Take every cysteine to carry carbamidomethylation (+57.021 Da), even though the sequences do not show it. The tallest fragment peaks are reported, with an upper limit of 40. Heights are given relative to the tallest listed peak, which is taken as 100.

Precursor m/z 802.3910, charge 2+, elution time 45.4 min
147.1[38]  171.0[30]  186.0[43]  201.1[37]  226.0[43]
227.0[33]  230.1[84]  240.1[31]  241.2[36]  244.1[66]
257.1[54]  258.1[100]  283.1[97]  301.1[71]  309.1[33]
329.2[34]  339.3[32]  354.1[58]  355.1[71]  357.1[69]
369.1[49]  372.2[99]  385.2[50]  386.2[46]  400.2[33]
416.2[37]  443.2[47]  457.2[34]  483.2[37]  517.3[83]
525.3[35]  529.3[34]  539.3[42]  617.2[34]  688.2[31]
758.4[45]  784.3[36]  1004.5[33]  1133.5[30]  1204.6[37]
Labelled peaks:
147.1,y1
244.1,b3
257.1,y2-H2O
283.1,b4-H2O
301.1,b4
372.2,a5
385.2,y3-H2O
400.2,b5
517.3,y4
758.4,y6
1004.5,y8
1133.5,y9
1204.6,y10
Leading candidate: AN[+0.9840]GGVAEMDKINQQK [0.65]
Neutral mass: 1602.767 Da

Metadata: Origin (species): Escherichia coli. The study compares the proteome of an ancestral methanol-dependent Escherichia coli strain (BW25113 ΔfrmA ΔtpiA expressing mdh, hps and phi) grown on methanol plus pyruvate with that of an evolved synthetic methylotroph grown on methanol alone. Five biological replicate cultures per strain were harvested at mid-exponential phase and analysed by label-free proteomics. Sample conditions: material: cells. enzyme=trypsin. The instrument used was Orbitrap Fusion Lumos. MS2 resolution: low (0.5 m/z tolerance).